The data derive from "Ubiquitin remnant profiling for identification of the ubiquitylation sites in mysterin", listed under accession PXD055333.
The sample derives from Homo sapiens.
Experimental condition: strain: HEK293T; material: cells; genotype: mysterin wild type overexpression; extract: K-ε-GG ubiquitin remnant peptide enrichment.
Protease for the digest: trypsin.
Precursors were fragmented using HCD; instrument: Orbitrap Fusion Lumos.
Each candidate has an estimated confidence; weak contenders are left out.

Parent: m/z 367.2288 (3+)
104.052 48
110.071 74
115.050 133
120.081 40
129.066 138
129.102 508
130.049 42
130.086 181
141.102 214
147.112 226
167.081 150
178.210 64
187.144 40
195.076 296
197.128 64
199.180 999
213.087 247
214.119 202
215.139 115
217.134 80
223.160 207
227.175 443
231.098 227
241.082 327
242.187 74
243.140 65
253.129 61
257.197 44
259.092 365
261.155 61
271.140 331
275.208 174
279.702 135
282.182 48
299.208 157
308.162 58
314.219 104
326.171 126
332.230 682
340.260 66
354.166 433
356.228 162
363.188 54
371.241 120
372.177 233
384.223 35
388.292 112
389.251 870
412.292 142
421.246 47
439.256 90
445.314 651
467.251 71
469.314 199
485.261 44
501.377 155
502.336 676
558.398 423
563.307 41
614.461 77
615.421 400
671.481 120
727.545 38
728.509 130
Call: EELLLLK[+114.0429]K
Est. probability: 0.99
Mods: a diglycine remnant of ubiquitin on K7
Molecular formula: C50H90N12O15
Calculated mass: 1098.6649 Da
Mass error: -0.3 ppm
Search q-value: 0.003
Protein: E3 ubiquitin-protein ligase RNF213 (RNF213, Q63HN8)
Protein positions: 1145-1152
Organism: Homo sapiens
Order taken from the database: none
Peak annotations:
104.052 48 unknown
110.071 74 unknown
115.050 133 unknown
120.081 40 unknown
129.066 138 unknown
129.102 508 y1-H2O
130.049 42 unknown
130.086 181 y1-NH3
141.102 214 unknown
147.112 226 y1
167.081 150 unknown
178.210 64 unknown
187.144 40 unknown
195.076 296 unknown
197.128 64 unknown
199.180 999 unknown
213.087 247 unknown
214.119 202 unknown
215.139 115 unknown
217.134 80 unknown
223.160 207 unknown
227.175 443 unknown
231.098 227 a2
241.082 327 b2-H2O
242.187 74 unknown
243.140 65 unknown
253.129 61 unknown
257.197 44 unknown
259.092 365 b2
261.155 61 unknown
271.140 331 unknown
275.208 174 unknown
279.702 135 unknown
282.182 48 unknown
299.208 157 unknown
308.162 58 unknown
314.219 104 unknown
326.171 126 unknown
332.230 682 unknown
340.260 66 int. LLL
354.166 433 b3-H2O
356.228 162 unknown
363.188 54 unknown
371.241 120 y2-H2O
372.177 233 b3
384.223 35 unknown
388.292 112 unknown
389.251 870 y2
412.292 142 unknown
421.246 47 unknown
439.256 90 unknown
445.314 651 unknown
467.251 71 b4-H2O
469.314 199 int. LLK[+114.0429]
485.261 44 b4
501.377 155 unknown
502.336 676 y3
558.398 423 unknown
563.307 41 unknown
614.461 77 unknown
615.421 400 y4
671.481 120 unknown
727.545 38 unknown
728.509 130 y5